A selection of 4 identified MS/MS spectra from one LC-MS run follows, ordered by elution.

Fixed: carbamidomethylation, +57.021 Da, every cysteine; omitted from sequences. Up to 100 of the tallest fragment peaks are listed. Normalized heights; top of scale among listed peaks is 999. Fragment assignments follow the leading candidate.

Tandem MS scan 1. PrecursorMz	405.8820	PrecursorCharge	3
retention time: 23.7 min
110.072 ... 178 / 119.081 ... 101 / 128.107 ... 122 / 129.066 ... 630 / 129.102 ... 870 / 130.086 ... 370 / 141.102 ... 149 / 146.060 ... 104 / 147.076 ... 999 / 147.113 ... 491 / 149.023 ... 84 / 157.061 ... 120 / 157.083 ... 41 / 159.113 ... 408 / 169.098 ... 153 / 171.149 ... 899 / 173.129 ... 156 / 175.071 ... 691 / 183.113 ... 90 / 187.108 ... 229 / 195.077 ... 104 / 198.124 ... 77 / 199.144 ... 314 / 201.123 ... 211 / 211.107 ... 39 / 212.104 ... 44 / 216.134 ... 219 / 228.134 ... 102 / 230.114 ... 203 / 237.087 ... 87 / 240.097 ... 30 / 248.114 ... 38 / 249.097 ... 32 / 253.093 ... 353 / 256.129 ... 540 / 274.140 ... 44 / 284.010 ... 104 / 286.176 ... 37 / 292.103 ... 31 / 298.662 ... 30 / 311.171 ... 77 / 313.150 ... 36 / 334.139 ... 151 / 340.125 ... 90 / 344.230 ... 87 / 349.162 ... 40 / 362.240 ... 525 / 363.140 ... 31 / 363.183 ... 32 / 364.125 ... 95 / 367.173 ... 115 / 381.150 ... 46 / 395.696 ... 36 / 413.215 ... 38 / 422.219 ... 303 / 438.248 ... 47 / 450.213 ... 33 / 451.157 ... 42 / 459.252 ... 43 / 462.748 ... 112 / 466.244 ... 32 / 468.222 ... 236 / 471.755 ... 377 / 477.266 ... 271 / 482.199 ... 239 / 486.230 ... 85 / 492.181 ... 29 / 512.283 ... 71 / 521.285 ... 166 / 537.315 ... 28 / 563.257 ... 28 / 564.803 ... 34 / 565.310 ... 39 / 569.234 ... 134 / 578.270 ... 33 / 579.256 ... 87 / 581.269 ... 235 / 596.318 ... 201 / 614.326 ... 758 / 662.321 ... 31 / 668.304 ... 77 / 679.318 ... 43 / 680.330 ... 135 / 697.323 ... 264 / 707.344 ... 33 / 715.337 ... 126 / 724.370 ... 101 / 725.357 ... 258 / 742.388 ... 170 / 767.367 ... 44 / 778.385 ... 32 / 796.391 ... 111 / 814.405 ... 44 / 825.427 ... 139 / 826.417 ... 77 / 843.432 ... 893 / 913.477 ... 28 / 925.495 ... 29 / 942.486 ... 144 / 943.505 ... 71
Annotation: {"147.113": "y1 +K", "362.240": "y3 +SK", "477.266": "y4 +D", "614.326": "y5 +H", "742.388": "y6 +Q", "843.432": "y7 +T", "422.219": "y7 2+", "471.755": "y8 2+ +V", "521.285": "y9 2+ +V", "564.803": "y10 2+ +S", "175.071": "b2 +SS", "274.140": "b3 +V", "129.102": "y1-H2O", "130.086": "y1-NH3", "344.230": "y3-H2O", "459.252": "y4-H2O", "596.318": "y5-H2O", "298.662": "y5-H2O 2+", "724.370": "y6-H2O", "725.357": "y6-NH3", "363.183": "y6-NH3 2+", "825.427": "y7-H2O", "413.215": "y7-H2O 2+", "462.748": "y8-H2O 2+", "512.283": "y9-H2O 2+", "157.061": "b2-H2O", "256.129": "b3-H2O", "147.076": "a2", "159.113": "int SV-CO", "169.098": "int SV-H2O", "171.149": "int VV-CO", "173.129": "int VT-CO", "183.113": "int VT-H2O", "187.108": "int SV", "198.124": "int SK-H2O", "199.144": "int VV", "201.123": "int VT", "212.104": "int TQ-H2O", "216.134": "int SK", "230.114": "int TQ", "253.093": "int HD", "286.176": "int SVV", "340.125": "int HDS", "349.162": "int TQH-H2O", "367.173": "int TQH", "381.150": "int QHD", "466.244": "int VTQH", "468.222": "int HDSK", "482.199": "int TQHD", "110.072": "imm. H", "565.310": "y10 2+ isotope"}
Candidate: SSVVTQHDSKK, probability 0.99
Calculated monoisotopic mass: 1214.6255 Da | Species: Homo sapiens

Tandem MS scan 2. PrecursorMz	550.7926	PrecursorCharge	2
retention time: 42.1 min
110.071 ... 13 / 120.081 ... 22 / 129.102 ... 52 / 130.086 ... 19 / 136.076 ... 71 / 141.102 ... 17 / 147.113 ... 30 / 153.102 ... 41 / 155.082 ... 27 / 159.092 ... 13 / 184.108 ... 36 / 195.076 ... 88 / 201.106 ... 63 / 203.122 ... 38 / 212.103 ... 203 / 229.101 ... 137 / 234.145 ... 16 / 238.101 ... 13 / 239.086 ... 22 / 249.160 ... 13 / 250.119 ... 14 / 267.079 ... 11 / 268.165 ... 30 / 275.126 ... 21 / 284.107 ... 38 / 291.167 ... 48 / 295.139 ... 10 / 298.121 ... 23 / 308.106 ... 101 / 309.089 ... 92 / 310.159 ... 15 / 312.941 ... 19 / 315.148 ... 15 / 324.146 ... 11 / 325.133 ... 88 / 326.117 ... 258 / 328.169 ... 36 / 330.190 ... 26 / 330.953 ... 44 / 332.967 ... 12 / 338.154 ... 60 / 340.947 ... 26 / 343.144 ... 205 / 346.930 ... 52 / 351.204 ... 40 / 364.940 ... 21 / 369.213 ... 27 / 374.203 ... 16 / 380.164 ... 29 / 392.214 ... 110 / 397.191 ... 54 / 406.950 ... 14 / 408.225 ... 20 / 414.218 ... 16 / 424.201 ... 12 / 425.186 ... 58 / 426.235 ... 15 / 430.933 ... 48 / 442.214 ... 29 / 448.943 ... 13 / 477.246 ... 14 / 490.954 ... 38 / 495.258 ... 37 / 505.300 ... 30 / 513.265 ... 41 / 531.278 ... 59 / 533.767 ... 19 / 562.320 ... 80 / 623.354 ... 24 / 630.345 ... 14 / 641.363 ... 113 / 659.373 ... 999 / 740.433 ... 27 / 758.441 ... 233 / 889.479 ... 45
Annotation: {"147.113": "y1 +K", "234.145": "y2 +S", "291.167": "y3 +G", "392.214": "y4 +T", "505.300": "y5 +L", "562.320": "y6 +G", "659.373": "y7 +P", "330.190": "y7 2+", "758.441": "y8 +V", "889.479": "y9 +M", "212.103": "b2 +NP", "343.144": "b3 +M", "442.214": "b4 +V", "129.102": "y1-H2O", "130.086": "y1-NH3", "374.203": "y4-H2O", "641.363": "y7-H2O", "740.433": "y8-H2O", "195.076": "b2-NH3", "325.133": "b3-H2O", "326.117": "b3-NH3", "424.201": "b4-H2O", "425.186": "b4-NH3", "184.108": "a2", "315.148": "a3", "414.218": "a4", "155.082": "int PG", "201.106": "int PM-CO", "229.101": "int PM", "268.165": "int PGL", "328.169": "int PMV", "369.213": "int PGLT", "426.235": "int PGLTG", "513.265": "int PGLTGS"}
Candidate: NPMVPGLTGSK, probability 0.99
Calculated monoisotopic mass: 1099.5696 Da | Species: Homo sapiens

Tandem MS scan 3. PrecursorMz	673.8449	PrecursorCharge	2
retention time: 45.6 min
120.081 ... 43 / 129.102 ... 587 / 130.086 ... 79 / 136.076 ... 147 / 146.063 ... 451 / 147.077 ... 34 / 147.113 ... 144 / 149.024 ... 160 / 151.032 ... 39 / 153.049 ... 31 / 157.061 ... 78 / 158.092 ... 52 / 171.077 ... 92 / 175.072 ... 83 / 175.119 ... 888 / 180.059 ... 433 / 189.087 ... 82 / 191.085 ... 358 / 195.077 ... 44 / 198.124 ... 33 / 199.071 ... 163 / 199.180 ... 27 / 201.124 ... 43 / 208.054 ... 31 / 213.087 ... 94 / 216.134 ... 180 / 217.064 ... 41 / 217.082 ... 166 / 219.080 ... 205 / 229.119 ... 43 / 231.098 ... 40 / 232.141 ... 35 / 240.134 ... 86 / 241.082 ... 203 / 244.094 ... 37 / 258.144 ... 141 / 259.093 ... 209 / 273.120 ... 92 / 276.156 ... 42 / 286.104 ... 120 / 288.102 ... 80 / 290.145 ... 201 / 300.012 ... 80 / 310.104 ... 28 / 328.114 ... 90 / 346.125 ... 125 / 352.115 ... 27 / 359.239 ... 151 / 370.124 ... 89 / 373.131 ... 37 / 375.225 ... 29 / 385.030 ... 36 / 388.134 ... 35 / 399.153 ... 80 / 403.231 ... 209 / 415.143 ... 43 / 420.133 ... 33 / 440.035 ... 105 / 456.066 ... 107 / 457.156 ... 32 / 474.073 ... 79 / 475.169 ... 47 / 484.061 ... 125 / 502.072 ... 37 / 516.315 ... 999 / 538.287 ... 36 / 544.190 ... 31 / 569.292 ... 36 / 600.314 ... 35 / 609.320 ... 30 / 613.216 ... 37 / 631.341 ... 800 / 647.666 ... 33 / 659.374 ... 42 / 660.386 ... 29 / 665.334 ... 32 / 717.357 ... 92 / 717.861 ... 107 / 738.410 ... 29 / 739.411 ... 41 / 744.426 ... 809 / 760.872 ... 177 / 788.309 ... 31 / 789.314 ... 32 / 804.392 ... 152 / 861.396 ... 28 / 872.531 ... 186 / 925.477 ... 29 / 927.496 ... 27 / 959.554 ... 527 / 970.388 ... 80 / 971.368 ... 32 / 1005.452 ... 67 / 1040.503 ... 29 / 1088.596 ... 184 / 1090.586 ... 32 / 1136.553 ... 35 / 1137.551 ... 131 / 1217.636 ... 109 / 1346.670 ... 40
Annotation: {"175.119": "y1 +R", "290.145": "y2 +D", "403.231": "y3 +L", "516.315": "y4 +L", "631.341": "y5 +D", "744.426": "y6 +I", "959.554": "y8 +SK", "1088.596": "y9 +E", "1217.636": "y10 +E", "609.320": "y10 2+", "259.093": "b2 +EE", "388.134": "b3 +E", "475.169": "b4 +S", "158.092": "y1-NH3", "273.120": "y2-NH3", "600.314": "y10-H2O 2+", "241.082": "b2-H2O", "370.124": "b3-H2O", "457.156": "b4-H2O", "231.098": "a2", "665.334": "parent-NH3 2+", "189.087": "int ES-CO", "198.124": "int SK-H2O", "199.071": "int ES-H2O", "201.124": "int ID-CO", "216.134": "int SK", "217.082": "int ES", "229.119": "int ID", "328.114": "int EES-H2O", "346.125": "int EES"}
Candidate: EEESKIDLLDR, probability 0.99
Calculated monoisotopic mass: 1345.6725 Da | Species: Homo sapiens

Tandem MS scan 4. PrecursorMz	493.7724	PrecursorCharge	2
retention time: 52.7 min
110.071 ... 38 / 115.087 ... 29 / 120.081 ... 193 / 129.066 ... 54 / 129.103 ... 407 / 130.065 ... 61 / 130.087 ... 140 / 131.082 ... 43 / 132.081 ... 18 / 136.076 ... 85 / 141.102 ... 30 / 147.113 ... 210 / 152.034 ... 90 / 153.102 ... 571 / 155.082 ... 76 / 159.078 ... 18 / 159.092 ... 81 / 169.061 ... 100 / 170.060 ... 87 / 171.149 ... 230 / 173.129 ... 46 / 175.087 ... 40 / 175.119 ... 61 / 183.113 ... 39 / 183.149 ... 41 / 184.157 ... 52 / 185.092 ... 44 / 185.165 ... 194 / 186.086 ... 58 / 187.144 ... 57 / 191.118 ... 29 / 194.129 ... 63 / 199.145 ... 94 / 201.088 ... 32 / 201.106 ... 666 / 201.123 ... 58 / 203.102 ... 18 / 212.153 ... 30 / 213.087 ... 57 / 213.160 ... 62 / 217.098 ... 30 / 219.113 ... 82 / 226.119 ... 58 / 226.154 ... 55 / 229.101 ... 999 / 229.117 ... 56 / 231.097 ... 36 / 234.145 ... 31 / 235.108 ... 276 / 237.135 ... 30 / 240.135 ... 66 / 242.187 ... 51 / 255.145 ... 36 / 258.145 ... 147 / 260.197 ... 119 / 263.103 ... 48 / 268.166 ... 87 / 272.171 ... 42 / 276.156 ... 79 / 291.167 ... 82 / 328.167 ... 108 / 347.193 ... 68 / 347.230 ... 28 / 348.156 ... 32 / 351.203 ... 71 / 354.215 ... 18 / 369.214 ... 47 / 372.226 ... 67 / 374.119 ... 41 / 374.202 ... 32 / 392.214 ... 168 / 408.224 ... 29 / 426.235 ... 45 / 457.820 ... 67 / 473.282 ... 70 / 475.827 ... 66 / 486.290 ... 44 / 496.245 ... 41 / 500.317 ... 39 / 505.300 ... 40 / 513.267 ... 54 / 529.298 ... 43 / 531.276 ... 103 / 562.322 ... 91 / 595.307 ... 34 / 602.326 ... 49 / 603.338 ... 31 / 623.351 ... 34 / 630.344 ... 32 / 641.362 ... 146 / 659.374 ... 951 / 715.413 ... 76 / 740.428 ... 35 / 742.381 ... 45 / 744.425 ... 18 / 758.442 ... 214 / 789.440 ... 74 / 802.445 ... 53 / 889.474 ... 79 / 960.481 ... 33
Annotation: {"147.113": "y1 +K", "234.145": "y2 +S", "291.167": "y3 +G", "392.214": "y4 +T", "505.300": "y5 +L", "562.322": "y6 +G", "659.374": "y7 +P", "758.442": "y8 +V", "889.474": "y9 +M", "229.101": "b2 +PM", "328.167": "b3 +V", "129.103": "y1-H2O", "130.087": "y1-NH3", "374.202": "y4-H2O", "641.362": "y7-H2O", "740.428": "y8-H2O", "201.106": "a2", "268.166": "int PGL", "369.214": "int PGLT", "426.235": "int PGLTG", "513.267": "int PGLTGS"}
Candidate: PMVPGLTGSK, probability 0.99
Calculated monoisotopic mass: 985.5267 Da | Species: Homo sapiens

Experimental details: The sample is from Homo sapiens. The method of fragmentation was HCD.